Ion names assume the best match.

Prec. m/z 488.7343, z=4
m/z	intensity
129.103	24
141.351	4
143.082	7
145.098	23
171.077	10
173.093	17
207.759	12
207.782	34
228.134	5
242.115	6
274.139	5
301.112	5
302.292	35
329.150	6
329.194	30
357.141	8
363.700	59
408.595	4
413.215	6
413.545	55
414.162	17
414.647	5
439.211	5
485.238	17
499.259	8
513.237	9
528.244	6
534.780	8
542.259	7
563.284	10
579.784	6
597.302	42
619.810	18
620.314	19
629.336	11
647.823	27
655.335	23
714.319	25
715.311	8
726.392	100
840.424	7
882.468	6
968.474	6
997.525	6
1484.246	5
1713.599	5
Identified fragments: 329.194 [y3]; 629.336 [y6]; 726.392 [y7]; 363.700 [y7^2]; 882.468 [y9]; 997.525 [y10]; 499.259 [y10^2]; 534.780 [y11^2]; 563.284 [y12^2]; 619.810 [y13^2]; 413.545 [y13^3]; 329.150 [b7^2]; 714.319 [b8]; 171.077 [b4-NH3^2]; 242.115 [internal P[Oxidation]GA]; 357.141 [internal GEP[Oxidation]G]; 414.162 [internal P[Oxidation]GADG]; 620.314 [y13^2 13C]
Proposed peptide: GDKGEP[Oxidation]GGP[Oxidation]GADGVPGKDGPR (prob. 0.35)
Observed mass: 1950.908 Da

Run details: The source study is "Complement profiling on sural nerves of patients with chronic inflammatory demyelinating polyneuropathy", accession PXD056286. The biological material was derived from Homo sapiens. Sample details: material: sural nerve. Enzymatic digestion was performed using trypsin. Fragmentation was carried out by HCD, with Q Exactive HF as the instrument.